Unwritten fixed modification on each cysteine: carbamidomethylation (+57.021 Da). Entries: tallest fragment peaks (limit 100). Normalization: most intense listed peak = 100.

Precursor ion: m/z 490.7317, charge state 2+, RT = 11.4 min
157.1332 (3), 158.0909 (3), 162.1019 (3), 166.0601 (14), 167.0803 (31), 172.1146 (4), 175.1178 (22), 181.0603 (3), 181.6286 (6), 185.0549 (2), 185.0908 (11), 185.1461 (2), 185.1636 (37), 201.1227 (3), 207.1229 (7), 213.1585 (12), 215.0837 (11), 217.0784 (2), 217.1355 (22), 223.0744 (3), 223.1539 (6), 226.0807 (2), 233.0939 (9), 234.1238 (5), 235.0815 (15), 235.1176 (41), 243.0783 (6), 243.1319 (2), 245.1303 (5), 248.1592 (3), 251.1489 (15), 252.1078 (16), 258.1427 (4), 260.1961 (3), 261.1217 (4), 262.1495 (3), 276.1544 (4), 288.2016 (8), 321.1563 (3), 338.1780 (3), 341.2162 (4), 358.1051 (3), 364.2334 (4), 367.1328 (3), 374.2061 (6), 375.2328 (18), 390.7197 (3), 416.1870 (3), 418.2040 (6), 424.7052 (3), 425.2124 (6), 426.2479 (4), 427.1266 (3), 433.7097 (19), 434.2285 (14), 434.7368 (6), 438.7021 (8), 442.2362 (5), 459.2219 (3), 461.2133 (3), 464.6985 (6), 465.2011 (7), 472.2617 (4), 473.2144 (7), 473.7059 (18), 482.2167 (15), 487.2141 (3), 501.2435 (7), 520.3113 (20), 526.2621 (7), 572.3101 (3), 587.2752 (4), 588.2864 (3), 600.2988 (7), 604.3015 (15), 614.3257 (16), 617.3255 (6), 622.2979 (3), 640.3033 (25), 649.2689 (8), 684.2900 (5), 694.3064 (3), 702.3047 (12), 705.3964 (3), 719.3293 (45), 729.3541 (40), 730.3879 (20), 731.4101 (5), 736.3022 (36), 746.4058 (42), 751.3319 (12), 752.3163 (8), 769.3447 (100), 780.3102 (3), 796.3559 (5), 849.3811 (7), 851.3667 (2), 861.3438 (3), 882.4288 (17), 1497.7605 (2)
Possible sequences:
1. NHDLYYR (firm)
Modifications: none | Theoretical neutral mass: 979.4512 Da | Cleavages seen: 6 of 6 | Protein: Beta-glucan synthesis-associated protein SKN1 (SKN1, P33336) | Location: 438-444 | Precursor neutral mass: 979.449 Da
Interpreted peaks:
* 729.3541 = y5
* 175.1178 = y1
* 433.7097 = y6^2
* 252.1078 = b2
* 614.3257 = y4
* 482.2167 = precursor-NH3^2
* 235.0815 = b2-NH3
* 501.2435 = y3
* 849.3811 = y6-NH3
* 338.1780 = y2
* 367.1328 = b3
* 424.7052 = y6-H2O^2
* 158.0909 = y1-NH3
* 321.1563 = y2-NH3

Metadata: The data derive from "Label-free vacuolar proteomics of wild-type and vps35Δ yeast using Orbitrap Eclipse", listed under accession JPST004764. Biological source: Saccharomyces cerevisiae. Sample conditions: strain: BY4741; material: isolated vacuoles; genotype: vps35 deletion; time: stationary phase. The proteins were cleaved with trypsin. Data were collected with HCD fragmentation on Orbitrap Eclipse.